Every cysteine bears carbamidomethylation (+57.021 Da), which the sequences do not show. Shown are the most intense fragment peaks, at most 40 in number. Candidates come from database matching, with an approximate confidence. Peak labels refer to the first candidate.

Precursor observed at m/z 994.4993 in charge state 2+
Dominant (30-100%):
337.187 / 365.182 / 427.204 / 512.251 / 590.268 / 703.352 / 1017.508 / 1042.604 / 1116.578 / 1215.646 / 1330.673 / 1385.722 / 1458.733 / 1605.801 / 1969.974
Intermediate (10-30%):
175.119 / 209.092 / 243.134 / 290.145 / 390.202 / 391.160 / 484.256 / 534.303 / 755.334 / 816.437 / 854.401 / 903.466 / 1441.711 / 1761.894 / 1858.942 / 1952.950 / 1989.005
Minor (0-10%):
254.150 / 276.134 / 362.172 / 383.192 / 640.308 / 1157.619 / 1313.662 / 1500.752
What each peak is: 1605.801 is y13 | 365.182 is b4-H2O | 1116.578 is y9 | 1330.673 is y11 | 1017.508 is y8 | 1458.733 is y12 | 590.268 is y4 | 512.251 is b5-H2O | 1215.646 is y10 | 427.204 is y3 | 703.352 is y5 | 903.466 is y7 | 175.119 is y1 | 1858.942 is y16 | 755.334 is b7-H2O | 391.160 is int. FQD | 1441.711 is y12-NH3 | 1761.894 is y15 | 209.092 is b2-H2O | 854.401 is b8-H2O | 290.145 is y2 | 816.437 is y6 | 640.308 is b6-H2O | 276.134 is int. FQ | 254.150 is int. PGV | 383.192 is b4
Rank 1: EPGVFQDVVNSLLYHDR, probability 0.99
Explained intensity: 68%; Bond coverage: 15 of 16; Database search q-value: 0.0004; Observed mass: 1986.984 Da; Order not shown by the fragments: G3-V4

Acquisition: The sample comes from Nematostella vectensis. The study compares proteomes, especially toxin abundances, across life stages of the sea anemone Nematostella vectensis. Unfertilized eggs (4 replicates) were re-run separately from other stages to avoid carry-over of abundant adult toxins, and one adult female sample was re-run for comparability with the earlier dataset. The digestion used trypsin. Mass spectrometer used: Q Exactive. Processing: isotope clusters collapsed and converted to charge 1; other peaks left as measured.